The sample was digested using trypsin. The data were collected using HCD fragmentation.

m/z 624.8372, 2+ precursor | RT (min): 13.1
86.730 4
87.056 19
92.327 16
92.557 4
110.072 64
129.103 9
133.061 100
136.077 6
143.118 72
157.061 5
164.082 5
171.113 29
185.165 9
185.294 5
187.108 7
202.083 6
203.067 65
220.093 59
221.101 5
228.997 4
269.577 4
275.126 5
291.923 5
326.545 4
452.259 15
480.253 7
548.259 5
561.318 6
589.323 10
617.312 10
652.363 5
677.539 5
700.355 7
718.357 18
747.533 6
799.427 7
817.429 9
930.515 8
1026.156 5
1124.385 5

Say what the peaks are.
y1 at 133.061 | a2 at 143.118 | y2-NH3 at 203.067 | imm(H) at 110.072 | y2 at 220.093 | b2 at 171.113 | imm(N) at 87.056 | b7 at 718.357 | a5 at 452.259 | b6 at 617.312 | y11 2+ at 589.323 | b8 at 817.429 | b9 at 930.515 | b8-H2O at 799.427 | int(VS) at 187.108 | b5 at 480.253 | b7-H2O at 700.355 | y2-H2O at 202.083 | int(HH) at 275.126

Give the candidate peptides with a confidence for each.
1. AVTAHHTVLVSN (99%)